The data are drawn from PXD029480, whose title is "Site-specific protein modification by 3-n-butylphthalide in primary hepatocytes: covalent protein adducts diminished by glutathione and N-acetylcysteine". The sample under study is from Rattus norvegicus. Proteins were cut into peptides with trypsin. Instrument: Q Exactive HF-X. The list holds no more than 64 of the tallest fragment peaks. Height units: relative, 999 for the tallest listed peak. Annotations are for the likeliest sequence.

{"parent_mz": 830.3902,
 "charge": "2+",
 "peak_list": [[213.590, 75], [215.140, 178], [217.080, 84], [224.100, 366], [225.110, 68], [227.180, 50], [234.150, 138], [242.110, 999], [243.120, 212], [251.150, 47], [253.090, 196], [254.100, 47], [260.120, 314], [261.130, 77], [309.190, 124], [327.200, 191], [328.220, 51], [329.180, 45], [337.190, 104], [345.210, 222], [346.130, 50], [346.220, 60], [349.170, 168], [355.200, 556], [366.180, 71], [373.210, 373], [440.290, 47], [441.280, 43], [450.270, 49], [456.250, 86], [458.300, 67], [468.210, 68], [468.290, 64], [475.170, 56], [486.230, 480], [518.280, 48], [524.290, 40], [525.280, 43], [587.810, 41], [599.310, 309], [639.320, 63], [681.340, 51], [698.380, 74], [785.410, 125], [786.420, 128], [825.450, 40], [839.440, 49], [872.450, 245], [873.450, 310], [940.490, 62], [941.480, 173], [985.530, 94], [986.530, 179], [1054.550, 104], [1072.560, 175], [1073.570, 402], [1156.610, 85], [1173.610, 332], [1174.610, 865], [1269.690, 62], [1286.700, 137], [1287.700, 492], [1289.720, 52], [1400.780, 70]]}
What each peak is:
* 217.080 = b2
* 346.130 = b3
* 475.170 = b4
* 518.280 = y4
* 681.340 = y5
* 941.480 = y7
Candidates, best first:
* TDEEMLFIYSHFK, 60%